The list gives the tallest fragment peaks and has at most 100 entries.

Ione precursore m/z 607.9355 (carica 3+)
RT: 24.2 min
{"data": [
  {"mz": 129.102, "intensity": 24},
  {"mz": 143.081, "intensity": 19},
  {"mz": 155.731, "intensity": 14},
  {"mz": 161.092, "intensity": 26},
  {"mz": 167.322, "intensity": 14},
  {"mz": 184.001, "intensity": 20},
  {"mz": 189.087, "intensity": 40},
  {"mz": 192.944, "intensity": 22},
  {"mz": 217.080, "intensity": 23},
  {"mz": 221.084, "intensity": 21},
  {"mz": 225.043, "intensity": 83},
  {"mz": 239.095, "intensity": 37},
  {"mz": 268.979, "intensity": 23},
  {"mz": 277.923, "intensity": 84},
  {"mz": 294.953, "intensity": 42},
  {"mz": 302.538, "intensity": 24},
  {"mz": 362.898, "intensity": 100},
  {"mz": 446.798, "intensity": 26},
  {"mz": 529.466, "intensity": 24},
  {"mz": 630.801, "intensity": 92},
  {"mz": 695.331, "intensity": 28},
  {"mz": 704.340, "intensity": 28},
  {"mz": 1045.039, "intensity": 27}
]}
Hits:
  TSEDEPSEKDALQC(+57.02)GR 90%
Mods: carbamidomethylation on C14
Chemical formula: C71H116N22O32S
Calculated mass: 1820.7847 Da
Error: -0.0 ppm
Share of listed intensity explained: 25%
Backbone bonds with an ion: 4 of 15
Protein's organism: Homo sapiens
Residues whose order the peaks leave open: T1-S2, E3-D4, P6-D10, A11-R16
Fragment matches:
704.340,y6+
630.801,y11++
695.331,y12++
189.087,b2+
161.092,a2+

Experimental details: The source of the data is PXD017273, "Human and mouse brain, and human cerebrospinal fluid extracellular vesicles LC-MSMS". Organisms in this study: Homo sapiens and Mus musculus. Sample conditions: material: cerebrospinal fluid extracellular vesicles; extract: phosphatidylserine affinity capture (MagCapture), in-gel digestion. Protein cleavage by trypsin. Fragmentation: HCD; instrument: Q Exactive HF.